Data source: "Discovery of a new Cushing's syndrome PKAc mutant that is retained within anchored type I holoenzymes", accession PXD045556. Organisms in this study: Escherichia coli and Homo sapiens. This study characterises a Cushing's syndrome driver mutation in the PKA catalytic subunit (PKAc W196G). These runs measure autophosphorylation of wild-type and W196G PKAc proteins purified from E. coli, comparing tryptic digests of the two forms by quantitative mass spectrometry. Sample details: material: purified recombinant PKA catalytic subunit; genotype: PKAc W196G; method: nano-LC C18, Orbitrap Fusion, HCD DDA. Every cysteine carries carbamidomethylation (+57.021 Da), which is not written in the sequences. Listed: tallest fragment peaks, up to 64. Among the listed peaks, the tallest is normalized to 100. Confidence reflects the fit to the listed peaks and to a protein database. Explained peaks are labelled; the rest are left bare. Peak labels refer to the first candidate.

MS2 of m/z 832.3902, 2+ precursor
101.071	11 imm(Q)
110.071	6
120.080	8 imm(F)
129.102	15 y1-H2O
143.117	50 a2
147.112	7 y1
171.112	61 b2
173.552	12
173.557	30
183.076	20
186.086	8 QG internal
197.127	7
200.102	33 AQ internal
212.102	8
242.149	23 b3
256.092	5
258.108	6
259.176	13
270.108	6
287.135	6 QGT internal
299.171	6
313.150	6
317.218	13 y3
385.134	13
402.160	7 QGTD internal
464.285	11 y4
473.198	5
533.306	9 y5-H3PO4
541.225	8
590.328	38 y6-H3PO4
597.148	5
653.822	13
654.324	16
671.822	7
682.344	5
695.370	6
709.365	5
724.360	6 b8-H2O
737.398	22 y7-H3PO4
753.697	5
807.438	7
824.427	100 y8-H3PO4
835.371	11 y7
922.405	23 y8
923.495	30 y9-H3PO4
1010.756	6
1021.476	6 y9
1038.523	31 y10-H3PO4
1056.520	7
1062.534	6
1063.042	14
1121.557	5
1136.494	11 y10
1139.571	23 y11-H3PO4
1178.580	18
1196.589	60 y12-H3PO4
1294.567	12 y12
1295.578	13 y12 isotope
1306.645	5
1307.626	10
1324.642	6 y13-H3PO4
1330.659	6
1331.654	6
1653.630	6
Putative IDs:
* GLAQGTDVSFGS[+79.9663]FGLK (firm)
Modified residues: phosphorylation on S12
Formula: C71H111N18O26P
Theoretical neutral mass: 1662.7655 Da
Precursor mass error: +0.2 ppm
Backbone bonds with an ion: 10 of 15
Neutral mass: 1662.766 Da
Order not shown by the fragments: G1-L2, G5-T6, F10-S12, G14-L15